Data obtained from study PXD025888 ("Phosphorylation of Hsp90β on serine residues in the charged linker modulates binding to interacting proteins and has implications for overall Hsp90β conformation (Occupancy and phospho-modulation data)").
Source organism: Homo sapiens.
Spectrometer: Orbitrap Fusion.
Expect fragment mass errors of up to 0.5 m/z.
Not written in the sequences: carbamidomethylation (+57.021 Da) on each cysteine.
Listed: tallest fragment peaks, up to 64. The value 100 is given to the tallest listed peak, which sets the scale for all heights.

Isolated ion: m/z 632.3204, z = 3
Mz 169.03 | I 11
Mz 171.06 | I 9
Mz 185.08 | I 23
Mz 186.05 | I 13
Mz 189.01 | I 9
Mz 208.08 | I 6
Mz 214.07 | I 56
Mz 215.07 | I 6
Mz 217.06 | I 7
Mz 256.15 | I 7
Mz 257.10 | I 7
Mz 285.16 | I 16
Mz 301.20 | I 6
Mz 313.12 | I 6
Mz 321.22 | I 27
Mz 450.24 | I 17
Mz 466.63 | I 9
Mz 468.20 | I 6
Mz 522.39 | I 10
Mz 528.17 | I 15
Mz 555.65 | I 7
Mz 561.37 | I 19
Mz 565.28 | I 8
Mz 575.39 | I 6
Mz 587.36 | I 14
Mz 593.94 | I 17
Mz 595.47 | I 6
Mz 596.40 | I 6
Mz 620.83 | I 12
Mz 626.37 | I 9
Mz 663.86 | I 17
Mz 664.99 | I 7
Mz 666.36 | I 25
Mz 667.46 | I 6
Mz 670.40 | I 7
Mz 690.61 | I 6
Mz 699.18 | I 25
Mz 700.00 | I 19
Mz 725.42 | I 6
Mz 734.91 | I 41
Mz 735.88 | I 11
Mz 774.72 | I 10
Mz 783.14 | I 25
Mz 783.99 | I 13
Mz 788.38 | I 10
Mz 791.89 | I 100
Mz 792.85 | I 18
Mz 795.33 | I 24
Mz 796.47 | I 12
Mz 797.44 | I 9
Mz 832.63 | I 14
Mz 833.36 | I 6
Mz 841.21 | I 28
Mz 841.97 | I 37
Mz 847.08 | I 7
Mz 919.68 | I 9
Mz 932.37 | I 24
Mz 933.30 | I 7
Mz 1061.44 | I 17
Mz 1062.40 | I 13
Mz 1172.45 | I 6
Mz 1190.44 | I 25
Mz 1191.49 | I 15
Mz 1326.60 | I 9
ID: GGVVNAAK[Label:13C(6)15N(2)]EEHETDEK[Label:13C(6)15N(2)]R[Label:13C(6)15N(4)]
Chance of being right: 99%
Mass error: +0.2 ppm
Matched intensity: 64%
Backbone bonds with an ion: 15 of 16
Protein match: U2 snRNP-associated SURP motif-containing protein (U2SURP, O15042)
Protein positions: 138-154
Species: Homo sapiens
Order taken from the database: G2-V3
Fragment ions: 185.08 -> y1, 214.07 -> b3, 285.16 -> a4 or b7++, 313.12 -> b4, 321.22 -> y2, 450.24 -> y3, 466.63 -> y11+++ or y7++, 522.39 -> y8-H2O++ or y13-H2O+++, 528.17 -> y13+++, 561.37 -> y14+++, 565.28 -> y4, 626.37 -> parent-H2O+++, 663.86 -> y10++, 666.36 -> y5, 667.46 -> y5 isotope, 699.18 -> y11++, 734.91 -> y12++, 791.89 -> y13++, 795.33 -> y6, 796.47 -> y6 isotope, 841.21 -> y14++, 847.08 -> b16-H2O++, 919.68 -> y16++, 932.37 -> y7, 933.30 -> y7 isotope, 1061.44 -> y8, 1062.40 -> y8 isotope, 1172.45 -> y9-H2O, 1190.44 -> y9, 1191.49 -> y9 isotope, 1326.60 -> y10